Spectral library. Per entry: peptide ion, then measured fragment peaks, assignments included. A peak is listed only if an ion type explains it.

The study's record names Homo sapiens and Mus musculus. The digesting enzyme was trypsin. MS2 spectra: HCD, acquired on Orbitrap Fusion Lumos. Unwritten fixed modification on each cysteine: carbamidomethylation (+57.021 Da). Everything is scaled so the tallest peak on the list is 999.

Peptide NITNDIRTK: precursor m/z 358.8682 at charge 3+
147.113   999 y1 | 200.139   776 a2 | 259.177   727 y4^2 | 365.198   177 y6-NH3^2 | 373.711   337 y6^2 | 387.235   111 y3-NH3 |
404.262   285 y3 | 415.723   106 y7-NH3^2 | 424.236   400 y7^2 | 517.346   669 y4 | 614.362   107 y5-H2O | 632.372   683 y5 |
729.389   188 y6-NH3 | 746.415   333 y6 | 847.461   109 y7
Est. probability: 0.99

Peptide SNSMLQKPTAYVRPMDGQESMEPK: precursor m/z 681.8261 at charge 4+
147.113   27 y1 | 174.087   47 a2 | 185.056   99 b2-NH3 | 191.085   51 int SM-CO | 202.082   295 b2 | 219.080   57 int SM |
226.155   69 y2-H2O | 242.150   125 int LQ | 244.166   406 y2 | 257.161   47 int QK | 271.104   97 b3-H2O | 272.088   51 b3-NH3 |
289.115   116 b3 | 332.164   42 int SML | 355.198   44 y3-H2O | 403.128   42 b4-NH3 | 460.223   30 int SMLQ | 591.281   103 y5 |
645.970   62 y17^3 | 677.574   30 precursor-NH3^4 | 688.668   110 y18^3 | 720.325   89 y6 | 731.354   28 y19^3 | 752.351   57 y13^2 |
769.049   117 y20^3 | 769.383   197 y20^3+i | 812.729   119 y21^3 | 813.063   206 y21^3+i | 833.882   107 y14^2 | 841.739   308 y22^3 |
869.400   118 y15^2 | 879.754   30 y23^3 | 905.403   95 y8 | 910.922   59 y16-H2O^2 | 919.924   115 y16^2 | 930.445   28 b17-NH3^2 |
959.446   72 y17-H2O^2 | 959.944   110 y17-NH3^2 | 968.450   999 y17^2 | 1023.490   30 y18-H2O^2 | 1032.497   201 y18^2 | 1096.525   46 y19^2 |
1097.026   78 y19^2+i | 1248.526   29 y11
Est. probability: 0.99

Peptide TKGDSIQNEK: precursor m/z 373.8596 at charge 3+
147.113   257 y1 | 212.139   59 b2-H2O | 230.150   139 b2 | 243.109   57 int QN | 258.145   241 y2-H2O | 276.155   135 y2 |
354.141   85 int QNE-H2O | 356.193   81 int IQN | 372.151   113 int QNE | 384.188   47 b4-H2O | 388.182   83 int KGDS | 390.198   343 y3 |
402.198   87 b4 | 471.219   299 b5-H2O | 489.230   459 b5 | 500.246   459 y4-H2O | 501.230   999 y4-NH3 | 518.256   472 y4 |
602.314   56 b6
Est. probability: 0.99